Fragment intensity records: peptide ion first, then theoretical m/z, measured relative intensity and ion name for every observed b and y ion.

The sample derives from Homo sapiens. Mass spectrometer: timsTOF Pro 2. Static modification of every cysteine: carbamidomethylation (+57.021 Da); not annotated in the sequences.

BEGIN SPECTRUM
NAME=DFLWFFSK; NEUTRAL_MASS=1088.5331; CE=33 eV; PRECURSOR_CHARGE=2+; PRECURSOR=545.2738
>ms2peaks
234.145		1.000 [y2]
263.103		0.788 [b2]
381.213		0.697 [y3]
528.282		0.899 [y4]
714.361		0.525 [y5]
827.445		0.556 [y6]
856.403		0.384 [b6]
END SPECTRUM

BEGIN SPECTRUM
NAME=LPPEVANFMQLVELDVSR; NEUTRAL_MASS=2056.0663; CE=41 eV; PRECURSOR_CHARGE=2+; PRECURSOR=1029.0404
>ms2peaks
361.219		0.659 [y3]
437.239		1.000 [b4]
536.308		0.529 [b5]
589.330		0.741 [y5]
607.345		0.694 [b6]
718.373		0.612 [y6]
817.441		0.247 [y7]
868.456		0.106 [b8]
1058.584		0.224 [y9]
END SPECTRUM

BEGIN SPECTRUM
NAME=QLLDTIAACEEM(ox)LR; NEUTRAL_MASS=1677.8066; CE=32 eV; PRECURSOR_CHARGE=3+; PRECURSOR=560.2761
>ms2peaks
462.699		0.220 [y7^2+]
498.218		0.500 [y8^2+]
571.309		0.242 [b5]
684.393		0.273 [b6]
719.339		1.000 [y12^2+]
755.430		0.235 [b7]
826.467		0.553 [b8]
924.391		0.485 [y7]
995.428		0.348 [y8]
END SPECTRUM

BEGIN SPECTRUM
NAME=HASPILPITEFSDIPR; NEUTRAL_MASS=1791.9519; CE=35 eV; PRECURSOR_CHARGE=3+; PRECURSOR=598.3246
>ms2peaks
272.172		0.315 [y2]
296.135		0.634 [b3]
358.708		0.297 [b7^2+]
385.256		0.328 [y3]
465.774		0.366 [b9^2+]
500.283		0.164 [y4]
506.272		0.924 [b5]
587.315		0.139 [y5]
587.809		0.410 [y10^2+]
619.356		1.000 [b6]
716.409		0.243 [b7]
734.383		0.391 [y6]
829.493		0.353 [b8]
863.426		0.552 [y7]
964.473		0.473 [y8]
1059.583		0.158 [b10]
1077.557		0.293 [y9]
1174.610		0.256 [y10]
END SPECTRUM

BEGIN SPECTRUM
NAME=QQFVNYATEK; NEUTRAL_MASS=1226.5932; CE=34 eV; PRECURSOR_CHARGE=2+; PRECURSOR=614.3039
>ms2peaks
377.203		1.000 [y3]
404.193		0.885 [b3]
448.240		0.317 [y4]
611.304		0.702 [y5]
725.346		0.904 [y6]
824.415		0.914 [y7]
971.483		0.558 [y8]
END SPECTRUM

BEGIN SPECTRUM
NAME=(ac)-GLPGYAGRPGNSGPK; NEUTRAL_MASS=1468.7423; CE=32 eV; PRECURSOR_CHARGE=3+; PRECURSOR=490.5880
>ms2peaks
213.123		0.459 [b2]
388.219		1.000 [y4]
502.262		0.486 [y5]
541.773		0.392 [b11^2+]
559.283		0.344 [y6]
814.421		0.392 [b8]
END SPECTRUM

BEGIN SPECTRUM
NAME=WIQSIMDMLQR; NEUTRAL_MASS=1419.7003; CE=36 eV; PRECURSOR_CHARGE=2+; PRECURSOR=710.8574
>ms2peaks
303.178		0.631 [y2]
416.262		0.833 [y3]
428.229		0.623 [b3]
515.261		1.000 [b4]
547.302		0.869 [y4]
628.345		0.710 [b5]
662.329		0.640 [y5]
793.370		0.667 [y6]
906.454		0.895 [y7]
993.486		0.667 [y8]
1121.544		0.324 [y9]
1234.628		0.211 [y10]
END SPECTRUM

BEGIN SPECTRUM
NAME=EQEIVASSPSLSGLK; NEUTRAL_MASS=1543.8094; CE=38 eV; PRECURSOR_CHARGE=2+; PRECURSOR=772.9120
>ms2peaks
258.108		0.371 [b2]
260.197		0.234 [y2]
387.151		0.617 [b3]
404.250		0.257 [y4]
500.235		0.674 [b4]
517.334		0.114 [y5]
599.304		0.417 [b5]
604.366		0.131 [y6]
670.341		0.131 [b6]
701.419		0.428 [y7]
757.373		0.114 [b7]
788.451		0.623 [y8]
875.483		0.297 [y9]
946.520		1.000 [y10]
1045.589		0.246 [y11]
1158.673		0.051 [y12]
1287.715		0.126 [y13]
END SPECTRUM